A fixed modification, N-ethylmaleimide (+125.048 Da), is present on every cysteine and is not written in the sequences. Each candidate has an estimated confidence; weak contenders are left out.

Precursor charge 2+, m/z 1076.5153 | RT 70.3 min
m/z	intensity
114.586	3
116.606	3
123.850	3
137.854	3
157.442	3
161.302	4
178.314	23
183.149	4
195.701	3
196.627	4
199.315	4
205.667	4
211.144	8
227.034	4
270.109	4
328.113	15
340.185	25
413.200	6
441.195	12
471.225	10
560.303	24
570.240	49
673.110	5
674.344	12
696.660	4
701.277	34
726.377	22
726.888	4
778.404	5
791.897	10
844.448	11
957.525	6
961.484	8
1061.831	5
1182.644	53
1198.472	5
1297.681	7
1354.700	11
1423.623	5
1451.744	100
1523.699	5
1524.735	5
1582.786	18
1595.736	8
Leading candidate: DDPIEMPGDPQLGLNPSQTK, 99%
Formula: C91H146N24O34S
Calculated mass: 2151.0154 Da
Precursor error: +0.3 ppm
Backbone bonds with an ion: 12 of 19
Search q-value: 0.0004
Stretches of unproven order: P10-Q11, G13-L14, P16-K20
Peaks accounted for:
1451.744 y14+
1182.644 y11+
570.240 b5+
701.277 b6+
340.185 int. PIE
560.303 y5+
726.377 y14++
1582.786 y15+
328.113 b3+
674.344 y6+
441.195 b4+
844.448 y8+
1354.700 y13+
791.897 y15++
471.225 int. PIEM
211.144 int. PI
961.484 y18++
1297.681 y12+
413.200 a4+
957.525 y9+
270.109 int. PGD
183.149 int. PI-CO

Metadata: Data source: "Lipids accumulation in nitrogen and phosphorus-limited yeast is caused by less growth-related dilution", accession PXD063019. Organisms in this study: Yarrowia lipolytica and Rhodotorula toruloides. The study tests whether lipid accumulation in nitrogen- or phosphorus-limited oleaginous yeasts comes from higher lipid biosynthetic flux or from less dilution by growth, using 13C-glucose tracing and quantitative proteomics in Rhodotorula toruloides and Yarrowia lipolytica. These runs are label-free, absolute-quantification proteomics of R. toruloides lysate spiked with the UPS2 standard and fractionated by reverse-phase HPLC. The sample: strain: IFO0880; material: cells; method: label-free data-dependent acquisition, Orbitrap Fusion Lumos. Proteolysis: trypsin. Fragmentation mode: HCD.